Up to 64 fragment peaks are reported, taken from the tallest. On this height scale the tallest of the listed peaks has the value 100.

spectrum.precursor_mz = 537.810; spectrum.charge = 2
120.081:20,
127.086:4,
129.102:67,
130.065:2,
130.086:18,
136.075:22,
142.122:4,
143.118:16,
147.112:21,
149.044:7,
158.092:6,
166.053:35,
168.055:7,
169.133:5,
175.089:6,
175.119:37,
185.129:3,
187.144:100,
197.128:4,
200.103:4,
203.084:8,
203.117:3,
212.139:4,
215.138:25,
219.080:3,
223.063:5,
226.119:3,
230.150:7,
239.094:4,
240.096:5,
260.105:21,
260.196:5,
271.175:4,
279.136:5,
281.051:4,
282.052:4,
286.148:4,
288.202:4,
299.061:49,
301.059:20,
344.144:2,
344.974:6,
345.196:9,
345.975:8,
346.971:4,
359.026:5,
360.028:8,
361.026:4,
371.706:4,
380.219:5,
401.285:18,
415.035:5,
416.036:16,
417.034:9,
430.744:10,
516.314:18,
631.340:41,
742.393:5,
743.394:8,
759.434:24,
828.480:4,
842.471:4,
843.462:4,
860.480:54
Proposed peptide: TLTKDDIIR (confidence 0.99)
Molecular formula: C46H83N13O16 | Calculated mass: 1073.6081 Da | Bonds covered: 7 of 8 | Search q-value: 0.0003 | Protein match: Insulin-degrading enzyme (Ide, Q9JHR7) | Position in protein: 930-938 | Protein's organism: Mus musculus | Precursor neutral mass: 1073.605 Da
Peak labels:
y1 +R 175.119
y2 +I 288.202
y3 +I 401.285
y4 +D 516.314
y5 +D 631.340
y6 +K 759.434
y6 2+ 380.219
y7 +T 860.480
y7 2+ 430.744
b2 +TL 215.138
y1-NH3 158.092
y2-NH3 271.175
y6-NH3 2+ 371.706
y7-H2O 842.471
y7-NH3 843.462
b2-H2O 197.128
a2 187.144
internal-TK-H2O 212.139
internal-TK 230.150
internal-DDI 344.144

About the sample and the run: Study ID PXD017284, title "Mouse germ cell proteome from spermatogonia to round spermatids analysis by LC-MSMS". The sample material stems from Mus musculus. Conditions of this sample: material: male germ cells; fraction: fraction 2. Protease for the digest: trypsin. The peptide ions were fragmented by HCD; the mass spectrometer was Q Exactive HF.